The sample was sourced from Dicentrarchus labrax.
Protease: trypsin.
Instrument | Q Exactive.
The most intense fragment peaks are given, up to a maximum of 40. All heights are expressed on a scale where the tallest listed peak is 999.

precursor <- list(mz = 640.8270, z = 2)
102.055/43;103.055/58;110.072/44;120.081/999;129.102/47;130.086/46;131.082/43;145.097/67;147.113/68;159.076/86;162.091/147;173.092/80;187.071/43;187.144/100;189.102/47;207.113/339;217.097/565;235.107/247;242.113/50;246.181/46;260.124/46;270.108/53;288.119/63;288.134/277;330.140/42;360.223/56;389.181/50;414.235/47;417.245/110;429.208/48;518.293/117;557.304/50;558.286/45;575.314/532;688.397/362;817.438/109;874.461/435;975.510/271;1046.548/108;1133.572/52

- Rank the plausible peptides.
  FSATGELGTGNVK
Chance of being right: 0.99

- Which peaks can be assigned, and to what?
  147.113 [y1+], 246.181 [y2+], 360.223 [y3+], 417.245 [y4+], 518.293 [y5+], 575.314 [y6+], 688.397 [y7+], 817.438 [y8+], 874.461 [y9+], 975.510 [y10+], 1046.548 [y11+], 1133.572 [y12+], 235.107 [b2+], 129.102 [y1-H2O+], 130.086 [y1-NH3+], 557.304 [y6-H2O+], 558.286 [y6-NH3+], 217.097 [b2-H2O+], 288.134 [b3-H2O+], 389.181 [b4-H2O+], 207.113 [a2+], 131.082 [int SA-CO], 145.097 [int AT-CO], 159.076 [int SA], 173.092 [int AT], 187.071 [int GE], 242.113 [int SAT-H2O], 260.124 [int SAT], 270.108 [int TGE-H2O], 288.119 [int TGE], 330.140 [int GTGN], 102.055 [E immonium], 120.081 [F immonium]

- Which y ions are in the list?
  y1, y2, y3, y4, y5, y6, y7, y8, y9, y10, y11 and y12.

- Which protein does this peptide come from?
  DNA sliding clamp PCNA (PCNA, M4ISJ5), residues 169 to 181.